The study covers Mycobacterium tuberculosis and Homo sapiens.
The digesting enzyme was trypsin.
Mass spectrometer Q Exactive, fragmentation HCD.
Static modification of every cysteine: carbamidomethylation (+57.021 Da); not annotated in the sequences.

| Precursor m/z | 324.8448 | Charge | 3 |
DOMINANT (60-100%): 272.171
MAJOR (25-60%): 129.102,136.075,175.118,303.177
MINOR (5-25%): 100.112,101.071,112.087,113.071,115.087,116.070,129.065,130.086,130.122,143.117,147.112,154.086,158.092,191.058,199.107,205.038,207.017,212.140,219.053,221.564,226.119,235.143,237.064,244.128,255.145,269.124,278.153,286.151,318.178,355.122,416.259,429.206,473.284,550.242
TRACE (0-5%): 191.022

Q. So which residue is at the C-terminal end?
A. Arginine, i.e. R.

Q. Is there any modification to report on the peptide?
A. No reportable modification.

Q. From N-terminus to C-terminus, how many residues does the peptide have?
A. The peptide has 9 residues.

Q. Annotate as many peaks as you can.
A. Q immonium (101.071), R-NH3 immonium (112.087), y1-NH3 (158.092), y1 (175.118), b2-H2O (226.119), b2 (244.128), y2-NH3 (286.151), y2 (303.177), y3 (416.259), b4 (429.206), y4 (473.284)

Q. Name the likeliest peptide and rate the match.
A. DKGQAGLQR
Chance of being right: 98%

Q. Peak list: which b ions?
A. b2 and b4.